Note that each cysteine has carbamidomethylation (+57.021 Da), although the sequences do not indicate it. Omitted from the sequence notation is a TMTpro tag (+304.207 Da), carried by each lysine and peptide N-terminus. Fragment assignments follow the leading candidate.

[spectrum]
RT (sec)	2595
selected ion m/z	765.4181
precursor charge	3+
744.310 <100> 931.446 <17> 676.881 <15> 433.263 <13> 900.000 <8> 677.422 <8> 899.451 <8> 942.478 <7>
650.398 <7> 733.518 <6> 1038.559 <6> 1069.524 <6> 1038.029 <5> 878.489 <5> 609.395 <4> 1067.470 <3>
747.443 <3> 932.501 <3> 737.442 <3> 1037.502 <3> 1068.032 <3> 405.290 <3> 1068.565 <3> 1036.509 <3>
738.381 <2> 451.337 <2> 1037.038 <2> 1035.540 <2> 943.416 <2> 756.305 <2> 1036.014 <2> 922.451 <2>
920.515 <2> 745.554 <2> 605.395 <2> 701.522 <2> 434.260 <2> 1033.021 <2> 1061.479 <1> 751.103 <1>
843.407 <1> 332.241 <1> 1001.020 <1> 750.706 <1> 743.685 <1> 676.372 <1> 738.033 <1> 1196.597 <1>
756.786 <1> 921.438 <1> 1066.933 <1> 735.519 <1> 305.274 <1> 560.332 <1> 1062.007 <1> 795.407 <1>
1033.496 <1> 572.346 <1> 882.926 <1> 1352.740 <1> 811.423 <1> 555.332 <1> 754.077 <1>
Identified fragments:
a1: 405.290
b1: 433.263
b1 isotope: 434.260
y3: 609.395
b9^2+: 676.881
b12^2+: 843.407
y6-CH4SO: 878.489
y13^2+: 882.926
b14^2+: 922.451
y14^2+: 931.446
y6: 942.478
b9: 1352.740
Best candidate: QPPPRPFLDM[+15.9949]GEGTK, very likely, 90%
Mods: oxidation on M10 | Chemical formula: C90[13C]14H166N22[15N]4O29S | Precursor error: -2.7 ppm | Backbone bonds with an ion: 5 of 14 | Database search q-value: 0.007 | Source protein: B-cell antigen receptor complex-associated protein alpha chain (CD79A, P11912) | Protein's organism: Homo sapiens

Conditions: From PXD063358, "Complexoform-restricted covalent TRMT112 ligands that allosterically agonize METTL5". The sample was taken from Homo sapiens. Recorded for this sample: strain: Ramos; material: cells; extract: streptavidin enrichment of probe-labelled proteins (protein-directed ABPP); method: TMT multiplex, MS3, Orbitrap; multiplexed conditions: DMSO or competitors FWG-1A, FWG-1B, FWG-2A, FWG-2B (50 µM, 3 h) followed by alkyne probes FWG-3A, FWG-3B, FWG-4A, FWG-4B (10 µM, 1 h); fraction: 07. Proteins were digested with trypsin. The fragmentation method was CID.